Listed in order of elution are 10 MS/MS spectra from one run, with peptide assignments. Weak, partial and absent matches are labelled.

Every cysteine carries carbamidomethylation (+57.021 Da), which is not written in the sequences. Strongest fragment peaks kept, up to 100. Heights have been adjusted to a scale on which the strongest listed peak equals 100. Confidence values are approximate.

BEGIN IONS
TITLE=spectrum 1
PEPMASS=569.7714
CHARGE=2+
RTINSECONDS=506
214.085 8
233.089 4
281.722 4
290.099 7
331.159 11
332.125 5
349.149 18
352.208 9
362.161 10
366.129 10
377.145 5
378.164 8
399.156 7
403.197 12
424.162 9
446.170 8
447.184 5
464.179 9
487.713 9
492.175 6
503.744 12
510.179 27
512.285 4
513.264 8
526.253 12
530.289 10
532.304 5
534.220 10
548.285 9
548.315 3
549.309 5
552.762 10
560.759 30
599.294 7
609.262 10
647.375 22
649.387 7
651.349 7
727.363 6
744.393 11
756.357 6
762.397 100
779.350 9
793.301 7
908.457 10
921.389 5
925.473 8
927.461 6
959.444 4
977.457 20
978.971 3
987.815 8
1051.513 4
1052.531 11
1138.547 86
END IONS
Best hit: SGS[Dehydrated]YDVSDKAK
Posterior probability: 0.75
Other candidates: SGSYD[Dehydrated]VSDKAK (confidence 0.05); S[Dehydrated]GSYDVSDKAK (confidence 0.05)
Protein: Chemotaxis protein MotB (SAMN05444388_11065, A0A1M5SNU0)
Protein positions: 153-163
Precursor neutral mass: 1137.528 Da
Peak assignments (first sequence): {"b3": 214.085, "a4": 349.149, "b4": 377.145, "a5": 464.179, "b10-H2O 2+": 487.713, "b5": 492.175, "y10 2+": 526.253, "y5-H2O": 530.289, "y5": 548.315, "prec-H2O 2+": 560.759, "y6": 647.375, "y7-H2O": 744.393, "y7": 762.397, "b8": 793.301, "b9": 921.389, "y8": 925.473, "y9-NH3": 977.457, "y10": 1051.513, "prec": 1138.547}

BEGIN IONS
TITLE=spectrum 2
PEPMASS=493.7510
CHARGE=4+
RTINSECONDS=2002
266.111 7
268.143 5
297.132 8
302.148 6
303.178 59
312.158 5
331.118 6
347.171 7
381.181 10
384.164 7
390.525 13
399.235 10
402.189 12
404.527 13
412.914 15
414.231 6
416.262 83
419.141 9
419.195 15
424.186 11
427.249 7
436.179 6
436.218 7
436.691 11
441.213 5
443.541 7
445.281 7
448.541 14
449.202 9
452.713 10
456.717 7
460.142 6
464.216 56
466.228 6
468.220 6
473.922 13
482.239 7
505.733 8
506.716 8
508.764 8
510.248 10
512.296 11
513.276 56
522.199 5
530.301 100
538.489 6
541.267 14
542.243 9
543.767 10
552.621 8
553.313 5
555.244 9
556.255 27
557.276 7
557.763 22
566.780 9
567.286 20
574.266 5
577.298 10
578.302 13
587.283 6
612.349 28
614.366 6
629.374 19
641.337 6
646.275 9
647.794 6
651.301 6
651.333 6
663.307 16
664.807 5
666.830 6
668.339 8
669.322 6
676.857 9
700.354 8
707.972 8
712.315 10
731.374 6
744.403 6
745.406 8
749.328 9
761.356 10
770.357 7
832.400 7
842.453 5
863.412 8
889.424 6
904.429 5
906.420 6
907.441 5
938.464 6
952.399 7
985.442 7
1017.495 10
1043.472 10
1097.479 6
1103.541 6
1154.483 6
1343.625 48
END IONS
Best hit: KGDYLDT[Dehydrated]NKNPDVNLGAR
Posterior probability: 0.25
Other candidates: KGDYLD[Dehydrated]TNKNPDVNLGAR (confidence 0.15)
Precursor neutral mass: 1970.975 Da
Peak assignments (first sequence): {"y3": 303.178, "int LDT[Dehydrated]": 312.158, "y4-NH3": 399.235, "y4": 416.262, "a4": 436.218, "b8-NH3 2+": 436.691, "b12 3+": 448.541, "int GDYL": 449.202, "b4": 464.216, "y5-NH3": 513.276, "y5": 530.301, "b15 3+": 557.276, "b10-NH3 2+": 557.763, "b5": 577.298, "y6-NH3": 612.349, "y6": 629.374, "b12-H2O 2+": 663.307, "y7": 744.403, "b14-NH3 2+": 770.357, "y9-NH3": 938.464, "b9": 1017.495, "b12": 1343.625}

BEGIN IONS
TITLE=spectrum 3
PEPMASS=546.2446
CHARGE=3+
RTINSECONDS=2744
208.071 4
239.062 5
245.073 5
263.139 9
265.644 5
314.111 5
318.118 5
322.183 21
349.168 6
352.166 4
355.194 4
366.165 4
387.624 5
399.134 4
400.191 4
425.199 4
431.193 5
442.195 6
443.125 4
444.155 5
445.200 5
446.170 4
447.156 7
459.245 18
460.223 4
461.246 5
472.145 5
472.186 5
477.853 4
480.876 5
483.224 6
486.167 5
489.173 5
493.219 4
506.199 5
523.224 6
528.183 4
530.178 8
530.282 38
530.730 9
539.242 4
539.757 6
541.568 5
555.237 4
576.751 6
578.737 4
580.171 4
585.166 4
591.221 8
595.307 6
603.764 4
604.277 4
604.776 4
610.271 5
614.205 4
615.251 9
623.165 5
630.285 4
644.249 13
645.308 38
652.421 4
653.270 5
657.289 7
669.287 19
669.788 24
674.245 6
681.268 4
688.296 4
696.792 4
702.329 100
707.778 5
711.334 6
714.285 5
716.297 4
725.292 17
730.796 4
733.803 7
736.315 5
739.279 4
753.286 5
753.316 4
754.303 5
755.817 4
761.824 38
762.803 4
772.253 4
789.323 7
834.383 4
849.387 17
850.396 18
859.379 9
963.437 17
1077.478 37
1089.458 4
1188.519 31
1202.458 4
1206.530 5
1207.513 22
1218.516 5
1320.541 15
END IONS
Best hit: IGQ[Deamidated]MENNFGDAHFR
Posterior probability: 0.85
Other candidates: IGQMENNFGDAHFR picked at isotope +1 (confidence 0.10)
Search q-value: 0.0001
Protein: Porin (SAMN05444388_101124, A0A1M5FVJ1)
Protein positions: 168-181
Precursor neutral mass: 1635.712 Da
Peak assignments (first sequence): {"y4 2+": 265.644, "y2": 322.183, "y7 2+": 425.199, "b4": 431.193, "y3": 459.245, "int MENN": 489.173, "y4": 530.282, "y9-NH3 2+": 530.730, "y9 2+": 539.242, "y10 2+": 603.764, "y5": 645.308, "y11 2+": 669.287, "y11 2+ M+1": 669.788, "y6": 702.329, "y12-NH3 2+": 725.292, "y12 2+": 733.803, "y13-H2O 2+": 753.316, "y7": 849.387, "y7 M+1": 850.396, "y8": 963.437, "y9": 1077.478, "y10-H2O": 1188.519, "y10": 1206.530, "y11-NH3": 1320.541}

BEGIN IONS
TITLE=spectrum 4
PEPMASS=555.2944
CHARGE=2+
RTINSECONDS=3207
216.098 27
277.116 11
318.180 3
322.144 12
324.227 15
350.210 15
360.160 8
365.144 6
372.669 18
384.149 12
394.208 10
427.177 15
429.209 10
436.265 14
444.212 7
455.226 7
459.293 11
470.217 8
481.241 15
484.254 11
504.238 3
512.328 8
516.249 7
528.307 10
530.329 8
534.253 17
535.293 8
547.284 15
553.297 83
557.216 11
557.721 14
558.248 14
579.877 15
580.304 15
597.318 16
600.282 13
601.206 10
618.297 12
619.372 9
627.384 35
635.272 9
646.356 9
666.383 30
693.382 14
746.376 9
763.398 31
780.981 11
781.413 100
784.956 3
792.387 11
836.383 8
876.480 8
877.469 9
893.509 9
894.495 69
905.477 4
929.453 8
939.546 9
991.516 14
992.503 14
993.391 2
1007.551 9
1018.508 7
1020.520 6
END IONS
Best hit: TNIN[Deamidated]LGFTTK
Posterior probability: 0.75
Precursor neutral mass: 1108.574 Da
Peak assignments: {"b2": 216.098, "int LGF": 318.180, "b4": 444.212, "y5-H2O": 535.293, "y5": 553.297, "y6": 666.383, "y7-H2O": 763.398, "y7": 781.413, "y8-H2O": 876.480, "y8-NH3": 877.469, "y8": 894.495, "y9-NH3": 991.516}

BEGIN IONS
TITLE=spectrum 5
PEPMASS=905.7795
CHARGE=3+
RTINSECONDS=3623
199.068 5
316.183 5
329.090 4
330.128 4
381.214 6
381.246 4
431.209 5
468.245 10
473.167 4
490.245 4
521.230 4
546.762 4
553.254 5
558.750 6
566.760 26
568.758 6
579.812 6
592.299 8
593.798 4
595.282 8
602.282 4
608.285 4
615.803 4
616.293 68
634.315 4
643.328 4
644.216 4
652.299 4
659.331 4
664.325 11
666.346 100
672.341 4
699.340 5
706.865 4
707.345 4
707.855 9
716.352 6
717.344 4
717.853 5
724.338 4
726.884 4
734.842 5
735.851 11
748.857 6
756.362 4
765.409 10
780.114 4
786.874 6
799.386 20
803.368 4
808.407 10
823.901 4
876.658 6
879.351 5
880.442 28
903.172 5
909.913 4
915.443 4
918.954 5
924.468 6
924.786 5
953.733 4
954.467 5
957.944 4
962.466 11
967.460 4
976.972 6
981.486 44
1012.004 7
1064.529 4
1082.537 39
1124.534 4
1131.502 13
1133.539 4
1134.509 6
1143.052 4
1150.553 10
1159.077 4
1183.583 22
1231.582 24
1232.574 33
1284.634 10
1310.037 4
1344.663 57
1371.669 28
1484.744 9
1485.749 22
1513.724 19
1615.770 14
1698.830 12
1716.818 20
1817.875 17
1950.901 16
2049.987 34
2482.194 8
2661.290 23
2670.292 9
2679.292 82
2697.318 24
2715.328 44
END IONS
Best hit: N[Deamidated]TITKTDADGNVISTTTTDVPTSFSK
Posterior probability: 0.95
Protein: Porin (SAMN05444388_101124, A0A1M5FVJ1)
Protein positions: 305-330
Precursor neutral mass: 2714.317 Da
Peak assignments: {"b2-H2O": 199.068, "y3": 381.214, "b4": 431.209, "y4": 468.245, "b11 2+": 566.760, "y11 2+": 592.299, "b12 2+": 616.293, "y12-NH3 2+": 634.315, "b6-NH3": 643.328, "b13-NH3 2+": 664.325, "y6": 666.346, "b14-H2O 2+": 707.345, "b14 2+": 716.352, "y7": 765.409, "b16-H2O 2+": 808.407, "y8": 880.442, "y19-NH3 2+": 962.466, "b19-NH3 2+": 967.460, "y9": 981.486, "y10-H2O": 1064.529, "y10": 1082.537, "b22 2+": 1124.534, "y22 2+": 1143.052, "y11": 1183.583, "b12": 1231.582, "b24-H2O 2+": 1232.574, "y12": 1284.634, "b13": 1344.663, "y13": 1371.669, "y14": 1484.744, "b16-H2O": 1615.770, "b17-H2O": 1716.818, "b18-H2O": 1817.875, "b19": 1950.901, "b20": 2049.987, "b24": 2482.194, "prec": 2715.328}

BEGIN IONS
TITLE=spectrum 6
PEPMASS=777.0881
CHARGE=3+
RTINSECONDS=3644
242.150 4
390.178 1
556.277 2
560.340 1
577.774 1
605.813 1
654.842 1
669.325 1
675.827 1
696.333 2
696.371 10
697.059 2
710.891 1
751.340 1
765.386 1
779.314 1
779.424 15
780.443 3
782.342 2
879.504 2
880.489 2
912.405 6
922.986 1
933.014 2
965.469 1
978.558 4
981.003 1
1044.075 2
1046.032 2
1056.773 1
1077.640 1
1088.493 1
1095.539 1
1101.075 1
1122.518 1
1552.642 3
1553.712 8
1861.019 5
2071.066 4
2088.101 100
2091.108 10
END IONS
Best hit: LQPESQNLNEVVVVGYGVQ[Deamidated]KK
Posterior probability: 0.80
Precursor neutral mass: 2328.242 Da
Peak assignments: {"b2": 242.150, "y5": 560.340, "int PESQNL": 669.325, "y8": 879.504, "y17-NH3 2+": 922.986, "y9": 978.558, "y10": 1077.640, "y19-NH3": 2071.066, "y19": 2088.101}

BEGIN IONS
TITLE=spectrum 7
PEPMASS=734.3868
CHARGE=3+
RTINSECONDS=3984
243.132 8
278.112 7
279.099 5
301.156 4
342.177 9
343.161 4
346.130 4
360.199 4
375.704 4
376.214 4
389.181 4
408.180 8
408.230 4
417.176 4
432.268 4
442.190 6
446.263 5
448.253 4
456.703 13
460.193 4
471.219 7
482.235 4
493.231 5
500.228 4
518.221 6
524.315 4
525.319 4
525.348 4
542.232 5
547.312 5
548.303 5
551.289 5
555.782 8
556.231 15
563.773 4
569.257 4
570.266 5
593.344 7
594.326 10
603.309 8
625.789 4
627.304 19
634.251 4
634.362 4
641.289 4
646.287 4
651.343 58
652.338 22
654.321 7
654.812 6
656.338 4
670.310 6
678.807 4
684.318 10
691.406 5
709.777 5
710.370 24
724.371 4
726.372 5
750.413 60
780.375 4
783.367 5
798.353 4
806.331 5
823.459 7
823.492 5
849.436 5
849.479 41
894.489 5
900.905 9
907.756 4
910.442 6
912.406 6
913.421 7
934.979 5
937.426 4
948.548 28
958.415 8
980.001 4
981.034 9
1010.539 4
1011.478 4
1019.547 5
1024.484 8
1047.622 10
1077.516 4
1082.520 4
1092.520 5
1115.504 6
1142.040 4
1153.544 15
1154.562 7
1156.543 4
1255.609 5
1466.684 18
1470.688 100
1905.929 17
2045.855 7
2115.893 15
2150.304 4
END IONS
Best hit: LQ[Deamidated]PESQNLNEVVVVGYGVQK
Posterior probability: 0.90
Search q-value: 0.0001
Protein: TonB-linked outer membrane protein, SusC/RagA family (SAMN05444388_101374, A0A1M5GE35)
Protein positions: 95-114
Precursor neutral mass: 2200.139 Da
Peak assignments: {"b2": 243.132, "int GYG": 278.112, "int NLN": 342.177, "int NEV": 343.161, "y7 2+": 375.704, "int PESQ": 442.190, "int NLNE": 471.219, "y10 2+": 524.315, "int PESQN": 556.231, "y5": 594.326, "y6": 651.343, "b6": 684.318, "y7": 750.413, "b7": 798.353, "y15 2+": 823.459, "y8": 849.479, "y9": 948.548, "y18 2+": 980.001, "y10": 1047.622}

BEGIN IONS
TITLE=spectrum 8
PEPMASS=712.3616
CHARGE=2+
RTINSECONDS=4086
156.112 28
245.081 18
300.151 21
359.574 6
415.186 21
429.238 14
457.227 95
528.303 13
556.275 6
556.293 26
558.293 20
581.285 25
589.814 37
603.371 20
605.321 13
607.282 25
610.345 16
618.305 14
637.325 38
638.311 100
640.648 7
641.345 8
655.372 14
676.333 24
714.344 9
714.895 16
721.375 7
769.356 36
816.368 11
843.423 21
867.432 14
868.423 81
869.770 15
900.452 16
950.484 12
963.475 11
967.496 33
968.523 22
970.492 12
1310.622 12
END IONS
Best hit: LDEVVVMGFASQ[Deamidated]K
Posterior probability: 0.90
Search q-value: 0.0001
Protein: SusC-like TonB-dependent receptor (Fjoh_4814, A5FAF5)
Protein positions: 100-112
Precursor neutral mass: 1422.709 Da
Peak assignments: {"b4": 457.227, "a5": 528.303, "b5": 556.293, "y5": 581.285, "y6": 638.311, "b6": 655.372, "y7": 769.356, "b8": 843.423, "y8": 868.423, "y9": 967.496, "y12": 1310.622}

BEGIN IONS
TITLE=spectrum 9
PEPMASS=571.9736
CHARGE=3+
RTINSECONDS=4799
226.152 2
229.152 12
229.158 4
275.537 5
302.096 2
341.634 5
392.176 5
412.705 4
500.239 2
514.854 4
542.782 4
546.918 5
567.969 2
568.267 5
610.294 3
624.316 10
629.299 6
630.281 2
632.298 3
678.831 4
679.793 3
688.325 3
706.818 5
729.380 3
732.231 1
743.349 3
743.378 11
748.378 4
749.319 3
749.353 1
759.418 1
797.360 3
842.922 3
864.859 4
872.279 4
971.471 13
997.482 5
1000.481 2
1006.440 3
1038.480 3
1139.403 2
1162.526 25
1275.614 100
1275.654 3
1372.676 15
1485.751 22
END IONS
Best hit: HLDDRNTFYLPIPL
Posterior probability: 0.45
Precursor neutral mass: 1712.899 Da
Peak assignments: {"y2": 229.152, "b8 2+": 500.239, "b10-H2O 2+": 629.299, "b12 2+": 743.378, "b9": 1162.526, "b10": 1275.614, "b11": 1372.676, "b12": 1485.751}

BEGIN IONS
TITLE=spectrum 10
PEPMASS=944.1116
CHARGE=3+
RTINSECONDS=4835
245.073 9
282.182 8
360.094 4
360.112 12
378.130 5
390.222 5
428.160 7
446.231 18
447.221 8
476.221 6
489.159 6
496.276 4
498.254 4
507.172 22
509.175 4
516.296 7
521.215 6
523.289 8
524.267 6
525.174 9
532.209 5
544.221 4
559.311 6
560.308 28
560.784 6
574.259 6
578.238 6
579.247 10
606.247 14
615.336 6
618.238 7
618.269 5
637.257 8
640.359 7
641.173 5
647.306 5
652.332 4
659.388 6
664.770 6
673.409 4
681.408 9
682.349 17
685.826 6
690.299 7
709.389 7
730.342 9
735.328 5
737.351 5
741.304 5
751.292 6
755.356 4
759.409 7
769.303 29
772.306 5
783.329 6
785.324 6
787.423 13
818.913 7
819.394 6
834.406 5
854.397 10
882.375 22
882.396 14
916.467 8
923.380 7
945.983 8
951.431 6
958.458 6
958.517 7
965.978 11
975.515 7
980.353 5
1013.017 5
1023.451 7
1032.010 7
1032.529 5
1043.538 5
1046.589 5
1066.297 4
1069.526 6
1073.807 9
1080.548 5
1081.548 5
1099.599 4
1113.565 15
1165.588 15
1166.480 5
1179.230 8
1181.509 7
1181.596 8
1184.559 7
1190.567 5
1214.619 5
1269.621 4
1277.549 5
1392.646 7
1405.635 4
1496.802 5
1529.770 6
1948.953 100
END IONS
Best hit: EDDFVYLPTDPLASTSYENILGGN[Deamidated]AK
Posterior probability: 0.40
Other candidates: EDDFVYLPTDPLASTSYEN[Deamidated]ILGGNAK (confidence 0.25)
Precursor neutral mass: 2829.313 Da
Peak assignments (first sequence): {"b2": 245.073, "int PLA": 282.182, "int DDF": 378.130, "y5": 447.221, "b4-H2O": 489.159, "b4": 507.172, "int FVYL": 523.289, "int PTDPL": 524.267, "y6": 560.308, "b5": 606.247, "a6": 741.304, "b6-H2O": 751.292, "b6": 769.303, "y8": 787.423, "a7": 854.397, "b7": 882.396, "y9": 916.467, "y19-H2O 2+": 965.978, "b12": 1405.635, "y19": 1948.953}

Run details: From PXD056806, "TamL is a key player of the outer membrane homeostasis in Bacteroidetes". The material is from Flavobacterium johnsoniae. The protease used was trypsin. Which instrument? timsTOF Pro.